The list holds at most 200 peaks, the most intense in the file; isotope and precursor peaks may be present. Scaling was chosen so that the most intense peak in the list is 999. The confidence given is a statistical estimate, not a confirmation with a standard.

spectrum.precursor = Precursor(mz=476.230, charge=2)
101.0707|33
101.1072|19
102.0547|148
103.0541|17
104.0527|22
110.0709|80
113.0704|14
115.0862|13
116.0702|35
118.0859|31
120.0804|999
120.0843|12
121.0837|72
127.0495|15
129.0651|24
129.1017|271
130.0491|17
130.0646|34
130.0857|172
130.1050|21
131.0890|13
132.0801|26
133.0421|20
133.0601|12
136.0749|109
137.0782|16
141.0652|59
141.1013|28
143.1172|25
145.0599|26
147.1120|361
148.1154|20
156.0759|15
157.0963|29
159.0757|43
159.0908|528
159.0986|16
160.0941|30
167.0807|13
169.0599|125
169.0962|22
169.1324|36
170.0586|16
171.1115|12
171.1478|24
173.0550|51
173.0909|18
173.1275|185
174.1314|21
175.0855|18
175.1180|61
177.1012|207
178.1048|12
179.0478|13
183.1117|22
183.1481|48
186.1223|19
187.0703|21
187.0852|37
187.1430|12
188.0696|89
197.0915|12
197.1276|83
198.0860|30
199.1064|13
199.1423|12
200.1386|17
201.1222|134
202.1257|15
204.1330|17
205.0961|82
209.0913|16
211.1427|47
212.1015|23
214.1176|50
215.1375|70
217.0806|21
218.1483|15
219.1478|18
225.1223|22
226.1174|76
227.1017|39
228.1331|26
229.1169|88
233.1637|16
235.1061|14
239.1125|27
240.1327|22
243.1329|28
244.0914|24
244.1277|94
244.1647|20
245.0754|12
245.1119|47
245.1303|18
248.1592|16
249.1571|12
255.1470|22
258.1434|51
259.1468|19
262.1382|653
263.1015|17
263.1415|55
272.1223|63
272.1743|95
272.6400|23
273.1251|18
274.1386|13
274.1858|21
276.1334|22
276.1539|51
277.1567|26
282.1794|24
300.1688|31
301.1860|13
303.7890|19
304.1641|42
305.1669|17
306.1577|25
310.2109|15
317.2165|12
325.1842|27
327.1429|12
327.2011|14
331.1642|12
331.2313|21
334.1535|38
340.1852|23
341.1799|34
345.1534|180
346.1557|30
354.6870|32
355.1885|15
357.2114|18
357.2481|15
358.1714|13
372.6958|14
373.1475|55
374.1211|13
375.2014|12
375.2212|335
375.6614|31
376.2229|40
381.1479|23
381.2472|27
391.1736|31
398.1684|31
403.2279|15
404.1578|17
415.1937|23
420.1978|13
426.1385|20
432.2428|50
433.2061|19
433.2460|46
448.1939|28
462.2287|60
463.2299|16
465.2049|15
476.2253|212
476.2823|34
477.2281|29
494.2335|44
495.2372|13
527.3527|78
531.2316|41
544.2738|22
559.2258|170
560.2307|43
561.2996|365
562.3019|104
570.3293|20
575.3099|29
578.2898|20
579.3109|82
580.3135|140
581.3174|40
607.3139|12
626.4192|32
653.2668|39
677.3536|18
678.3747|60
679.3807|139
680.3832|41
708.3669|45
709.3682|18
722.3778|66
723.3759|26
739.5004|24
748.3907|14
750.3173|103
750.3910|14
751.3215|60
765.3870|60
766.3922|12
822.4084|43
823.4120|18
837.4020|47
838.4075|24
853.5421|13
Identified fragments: 147.1120 y1 +K, 262.1382 y2 +D, 375.2212 y3 +I, 561.2996 y4 +W, 708.3669 y5 +F, 354.6870 y5^2, 765.3870 y6 +G, 822.4084 y7 +G, 187.0703 b2 +EG, 244.0914 b3 +G, 129.1017 y1-H2O, 130.0857 y1-NH3, 244.1277 y2-H2O, 245.1119 y2-NH3, 357.2114 y3-H2O, 544.2738 y4-NH3, 272.6400 y4-NH3^2, 169.0599 b2-H2O, 373.1475 b4-H2O, 559.2258 b5-H2O, 102.0547 a1, 159.0757 a2, 476.2253 p^2, 177.1012 int. GF-CO, 201.1222 int. ID-CO, 205.0961 int. GF, 229.1169 int. ID, 272.1743 int. WI-CO, 300.1688 int. WI, 306.1577 int. FW-CO, 334.1535 int. FW, 391.1736 int. GFW, 415.1937 int. WID, 448.1939 int. GGFW, 101.1072 immonium K, 120.0804 immonium F, 159.0908 immonium W, 121.0837 immonium F M+1, 131.0890 y1-NH3 M+1, 148.1154 y1 M+1, 160.0941 immonium W M+1, 178.1048 int. GF-CO M+1, 202.1257 int. ID-CO M+1, 263.1415 y2 M+1, 355.1885 y5^2 M+1, 376.2229 y3 M+1, 560.2307 b5-H2O M+1, 562.3019 y4 M+1, 709.3682 y5 M+1, 766.3922 y6 M+1, 823.4120 y7 M+1
Match: EGGFWIDK [99%]
Modified residues: none
Theoretical neutral mass: 950.4498 Da
Matched intensity: 56%
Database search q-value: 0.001
Order not fixed by the main ion series: none

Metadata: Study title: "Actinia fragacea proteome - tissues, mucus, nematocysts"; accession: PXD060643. Sampled organism(s): Actinia fragacea. Recorded for this sample: extract: SDT buffer protein extract, trypsin digest. The digest was prepared with trypsin. Run on Q Exactive HF, fragmented with HCD.